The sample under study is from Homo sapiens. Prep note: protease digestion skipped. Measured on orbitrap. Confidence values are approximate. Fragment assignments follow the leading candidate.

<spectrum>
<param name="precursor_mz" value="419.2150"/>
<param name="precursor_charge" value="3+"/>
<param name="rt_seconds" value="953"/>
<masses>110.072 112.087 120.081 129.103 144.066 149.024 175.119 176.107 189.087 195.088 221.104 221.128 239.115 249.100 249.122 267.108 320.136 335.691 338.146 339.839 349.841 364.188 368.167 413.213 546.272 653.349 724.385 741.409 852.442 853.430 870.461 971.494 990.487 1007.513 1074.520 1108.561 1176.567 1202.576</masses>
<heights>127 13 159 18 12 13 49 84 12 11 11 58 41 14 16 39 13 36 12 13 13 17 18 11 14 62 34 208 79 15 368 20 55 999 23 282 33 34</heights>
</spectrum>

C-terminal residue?
The residue is arginine (R).

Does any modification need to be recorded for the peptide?
The answer is no.

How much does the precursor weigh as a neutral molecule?
1254.623 Da, the result of (m/z minus 1.00728) times 3.

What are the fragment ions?
mz,ion
110.072,imm(H)
112.087,imm(R-NH3)
120.081,imm(F)
175.119,y_1
221.104,internal TH-H2O
221.128,a_2
239.115,internal TH
249.100,internal HE-H2O
249.122,b_2
267.108,internal HE
320.136,internal HEA-H2O
335.691,y_5 2+
338.146,internal HEA
368.167,b_3-H2O
413.213,precursor-H2O 3+
546.272,y_9-NH3 2+
653.349,y_5-NH3
724.385,y_6-NH3
741.409,y_6
852.442,y_7-H2O
853.430,y_7-NH3
870.461,y_7
990.487,y_8-NH3
1007.513,y_8
1108.561,y_9

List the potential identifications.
{"FTHEAPNQRR": 0.99}

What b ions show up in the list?
b2.

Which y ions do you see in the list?
y1, y5, y6, y7, y8 and y9.